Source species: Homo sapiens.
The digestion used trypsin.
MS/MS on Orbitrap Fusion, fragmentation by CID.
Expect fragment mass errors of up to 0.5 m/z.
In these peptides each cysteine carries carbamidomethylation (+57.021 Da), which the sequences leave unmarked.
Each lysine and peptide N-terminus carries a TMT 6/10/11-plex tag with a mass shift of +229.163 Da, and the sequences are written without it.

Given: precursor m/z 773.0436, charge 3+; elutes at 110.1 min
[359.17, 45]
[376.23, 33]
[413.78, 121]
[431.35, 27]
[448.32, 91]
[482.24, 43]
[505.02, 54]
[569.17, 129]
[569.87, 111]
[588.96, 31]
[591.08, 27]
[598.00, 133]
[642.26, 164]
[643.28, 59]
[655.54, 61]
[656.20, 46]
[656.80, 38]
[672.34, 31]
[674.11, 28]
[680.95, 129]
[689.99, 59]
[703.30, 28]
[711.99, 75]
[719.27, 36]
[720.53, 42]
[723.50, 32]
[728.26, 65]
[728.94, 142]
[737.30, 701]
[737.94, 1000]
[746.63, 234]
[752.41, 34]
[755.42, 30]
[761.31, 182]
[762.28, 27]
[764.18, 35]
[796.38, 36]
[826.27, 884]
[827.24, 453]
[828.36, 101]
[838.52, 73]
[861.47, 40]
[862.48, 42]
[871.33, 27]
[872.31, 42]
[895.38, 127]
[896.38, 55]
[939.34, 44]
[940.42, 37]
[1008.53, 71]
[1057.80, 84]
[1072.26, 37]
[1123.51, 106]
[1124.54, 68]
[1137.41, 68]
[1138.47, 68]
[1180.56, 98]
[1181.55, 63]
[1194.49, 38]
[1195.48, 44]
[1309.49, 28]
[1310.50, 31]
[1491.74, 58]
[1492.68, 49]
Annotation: 826.27 = y6 | 737.30 = b13-H2O^2+ | 827.24 = y6 iso1 | 746.63 = b13^2+ | 761.31 = y13^2+ | 642.26 = b4 | 598.00 = y10^2+ | 680.95 = b12-H2O^2+ | 569.17 = y4 | 895.38 = b7 | 413.78 = y6^2+ | 1123.51 = b9 | 1180.56 = b10 | 448.32 = b7^2+ | 711.99 = y12^2+ | 838.52 = y15^2+ | 1008.53 = b8 | 1137.41 = y9 | 1124.54 = b9 iso1 | 1181.55 = b10 iso1 | 689.99 = b12^2+ | 643.28 = b4 iso1 | 1491.74 = b13 | 896.38 = b7 iso1 | 1492.68 = b13 iso1 | 359.17 = b1 | 939.34 = y7 | 1194.49 = y10 | 796.38 = b6 | 1309.49 = y11
Sequence: EPGEPGVLDGPTLPCCYAR (confident)
Formula: C97[13C]4H158N25[15N]O32S2; Theoretical neutral mass: 2316.1081 Da; Precursor mass error: +0.4 ppm; Backbone bonds with an ion: 10 of 18; Protein: Protein bassoon (BSN, Q9UPA5); Position in protein: 3268-3286; Measured neutral mass: 2316.109 Da; Stretches of unproven order: P2-E4, P5-G6, P11-T12, P14-C15, C16-R19